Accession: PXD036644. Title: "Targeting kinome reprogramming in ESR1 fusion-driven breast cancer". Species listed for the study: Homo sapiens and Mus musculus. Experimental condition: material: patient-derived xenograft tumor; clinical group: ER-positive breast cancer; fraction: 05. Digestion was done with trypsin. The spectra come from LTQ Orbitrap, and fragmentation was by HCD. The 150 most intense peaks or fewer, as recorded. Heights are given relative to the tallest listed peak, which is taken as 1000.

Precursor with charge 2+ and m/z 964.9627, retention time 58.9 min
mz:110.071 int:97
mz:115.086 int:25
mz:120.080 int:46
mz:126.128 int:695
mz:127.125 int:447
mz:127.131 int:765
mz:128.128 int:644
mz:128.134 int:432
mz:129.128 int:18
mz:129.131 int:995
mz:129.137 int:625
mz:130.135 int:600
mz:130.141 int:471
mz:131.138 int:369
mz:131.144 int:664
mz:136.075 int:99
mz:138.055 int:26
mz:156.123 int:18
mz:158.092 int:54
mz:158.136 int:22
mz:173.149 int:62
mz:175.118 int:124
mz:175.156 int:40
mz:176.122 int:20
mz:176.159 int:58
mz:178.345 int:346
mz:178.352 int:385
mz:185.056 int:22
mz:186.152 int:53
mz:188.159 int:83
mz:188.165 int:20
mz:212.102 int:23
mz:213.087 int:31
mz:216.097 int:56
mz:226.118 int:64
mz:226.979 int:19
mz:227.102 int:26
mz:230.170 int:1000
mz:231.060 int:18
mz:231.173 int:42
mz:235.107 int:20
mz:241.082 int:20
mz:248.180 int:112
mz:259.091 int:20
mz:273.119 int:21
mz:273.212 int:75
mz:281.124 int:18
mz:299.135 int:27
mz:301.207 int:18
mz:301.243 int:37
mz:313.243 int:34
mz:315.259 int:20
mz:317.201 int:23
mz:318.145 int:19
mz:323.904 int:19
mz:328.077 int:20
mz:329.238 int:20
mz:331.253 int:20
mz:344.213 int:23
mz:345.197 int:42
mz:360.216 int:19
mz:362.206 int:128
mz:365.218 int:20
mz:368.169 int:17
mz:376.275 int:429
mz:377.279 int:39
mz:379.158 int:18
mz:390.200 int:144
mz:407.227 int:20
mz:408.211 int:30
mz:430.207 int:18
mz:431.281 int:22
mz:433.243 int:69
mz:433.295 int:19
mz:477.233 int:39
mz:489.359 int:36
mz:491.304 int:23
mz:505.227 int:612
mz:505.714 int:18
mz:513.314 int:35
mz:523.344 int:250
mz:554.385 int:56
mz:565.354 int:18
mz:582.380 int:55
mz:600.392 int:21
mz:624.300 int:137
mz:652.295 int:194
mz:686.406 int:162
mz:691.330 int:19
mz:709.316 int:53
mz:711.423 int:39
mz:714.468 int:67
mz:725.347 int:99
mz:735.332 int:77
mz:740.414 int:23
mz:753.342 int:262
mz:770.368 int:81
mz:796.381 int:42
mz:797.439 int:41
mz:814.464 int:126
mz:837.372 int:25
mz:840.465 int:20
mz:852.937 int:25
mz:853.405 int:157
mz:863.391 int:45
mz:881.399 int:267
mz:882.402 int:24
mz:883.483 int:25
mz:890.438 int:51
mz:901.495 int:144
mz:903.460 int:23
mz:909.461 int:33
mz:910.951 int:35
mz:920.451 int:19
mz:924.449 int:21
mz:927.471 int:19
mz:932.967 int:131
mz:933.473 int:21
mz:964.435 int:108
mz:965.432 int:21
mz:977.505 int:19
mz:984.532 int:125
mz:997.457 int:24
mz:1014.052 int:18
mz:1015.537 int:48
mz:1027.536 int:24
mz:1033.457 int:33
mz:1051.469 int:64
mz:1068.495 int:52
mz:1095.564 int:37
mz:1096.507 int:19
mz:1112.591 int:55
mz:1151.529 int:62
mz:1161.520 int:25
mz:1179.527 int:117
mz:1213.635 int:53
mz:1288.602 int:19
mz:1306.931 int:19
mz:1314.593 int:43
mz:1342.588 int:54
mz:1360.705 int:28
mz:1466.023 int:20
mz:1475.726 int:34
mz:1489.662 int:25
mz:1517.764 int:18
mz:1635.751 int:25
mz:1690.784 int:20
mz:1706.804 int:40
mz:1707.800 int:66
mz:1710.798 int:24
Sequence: (tmt)-C(cam)DFTQM(ox)SQYFK(tmt)
Probability correct: 0.99
PTMs: a TMT 6/10/11-plex tag on the N-terminus, carbamidomethylation on C1, oxidation on M6 and a TMT 6/10/11-plex tag on K11; Precursor mass error: -5.5 ppm; Matched intensity: 76%; Precursor neutral mass: 1927.911 Da
What each peak is: y_1 376.275; y_2 523.344; y_3 686.406; y_4 814.464; y_5 901.495; y_10^2 770.368; b_1 390.200; b_2 505.227; b_3 652.295; b_4 753.342; b_5 881.399; y_4-NH3 797.439; y_5-H2O 883.483; y_6-CH4SO 984.532; y_7-CH4SO 1112.591; y_8-CH4SO 1213.635; y_9-CH4SO 1360.705; y_10-CH4SO 1475.726; b_4-H2O 735.332; b_5-H2O 863.391; b_6-CH4SO 964.435; b_7-CH4SO 1051.469; b_8-CH4SO 1179.527; b_9-CH4SO 1342.588; b_10-CH4SO 1489.662; a_1 362.206; a_2 477.233; a_3 624.300; a_4 725.347; a_5 853.405; p-CH4SO^2 932.967; int. SQY 379.158; imm. F 120.080; imm. Y 136.075; intact tag 230.170; reporter ion 126.128; reporter ion 127.125; reporter ion 127.131; reporter ion 128.128; reporter ion 128.134; reporter ion 129.128; reporter ion 129.131; reporter ion 129.137; reporter ion 130.135; reporter ion 130.141; reporter ion 131.138; reporter ion 131.144; intact tag iso1 231.173; y_1 iso1 377.279; b_5 iso1 882.402; p-CH4SO^2 iso1 933.473; b_6-CH4SO iso1 965.432